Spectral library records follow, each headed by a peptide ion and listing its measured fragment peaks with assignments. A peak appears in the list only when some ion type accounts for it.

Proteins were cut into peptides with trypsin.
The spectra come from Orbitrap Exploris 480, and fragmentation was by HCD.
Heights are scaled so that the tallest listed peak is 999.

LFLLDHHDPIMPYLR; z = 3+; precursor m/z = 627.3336
m=104.053 h=71 M immonium
m=110.071 h=224 H immonium
m=120.080 h=886 F immonium
m=136.076 h=138 Y immonium
m=175.119 h=157 y1
m=183.148 h=136 internal PI-CO
m=211.144 h=86 internal PI
m=217.135 h=86 internal IM-CO
m=233.164 h=999 a2
m=245.132 h=77 internal IM
m=253.091 h=127 internal DH
m=261.159 h=586 b2
m=274.662 h=110 y4 2+
m=288.202 h=130 y2
m=366.175 h=67 internal LDH
m=374.245 h=81 b3
m=390.152 h=95 internal DHH
m=445.252 h=70 y7 2+
m=451.265 h=93 y3
m=479.257 h=60 internal LLDH
m=496.252 h=101 b8 2+
m=505.178 h=57 internal DHHD
m=531.288 h=93 y4-NH3
m=544.777 h=142 b9 2+
m=548.318 h=644 y4
m=571.296 h=88 y9 2+
m=601.319 h=86 b10 2+
m=639.823 h=240 y10 2+
m=679.359 h=437 y5
m=688.333 h=62 y11-H2O 2+
m=697.335 h=156 y11 2+
m=744.877 h=80 y12-H2O 2+
m=753.872 h=274 y12 2+
m=792.443 h=80 y6
m=801.408 h=114 y13-H2O 2+
m=810.419 h=811 y13 2+
m=874.945 h=76 y14-H2O 2+
m=883.957 h=295 y14 2+
m=884.453 h=374 y14 2+ M+1
m=889.494 h=796 y7
m=991.495 h=143 b8
m=1004.523 h=212 y8
m=1124.553 h=81 y9-NH3
m=1141.579 h=201 y9
Confidence in the match: 99%

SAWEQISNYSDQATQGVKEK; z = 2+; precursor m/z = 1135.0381
m=129.102 h=119 y1-H2O
m=159.091 h=389 W immonium
m=276.155 h=89 y2
m=316.129 h=138 internal WE
m=345.155 h=246 b3
m=404.250 h=273 y3
m=444.187 h=180 internal WEQ
m=446.206 h=63 a4
m=456.186 h=49 b4-H2O
m=474.197 h=287 b4
m=560.340 h=226 y5
m=584.241 h=85 b5-H2O
m=602.256 h=407 b5
m=687.347 h=82 a6
m=688.400 h=125 y6
m=697.330 h=85 b6-H2O
m=698.316 h=82 b6-NH3
m=715.341 h=332 b6
m=784.363 h=44 b7-H2O
m=789.445 h=210 y7
m=802.373 h=90 b7
m=834.411 h=58 y15 2+
m=860.483 h=155 y8
m=889.933 h=107 y16-NH3 2+
m=898.443 h=221 y16 2+
m=953.956 h=53 y17-H2O 2+
m=954.457 h=75 y17-NH3 2+
m=962.965 h=205 y17 2+
m=971.517 h=60 y9-NH3
m=988.542 h=277 y9
m=1047.490 h=80 y18-NH3 2+
m=1056.008 h=249 y18 2+
m=1079.476 h=175 b9
m=1103.567 h=153 y10
m=1126.531 h=597 parent-NH3 2+
m=1190.600 h=434 y11
m=1281.530 h=59 b11
m=1353.662 h=269 y12
m=1409.584 h=45 b12
m=1450.676 h=48 y13-NH3
m=1467.708 h=290 y13
m=1536.723 h=51 y14-H2O
m=1537.713 h=139 y14-NH3
m=1554.737 h=999 y14
m=1650.802 h=46 y15-NH3
m=1667.825 h=327 y15
m=1778.857 h=65 y16-NH3
Confidence in the match: 99%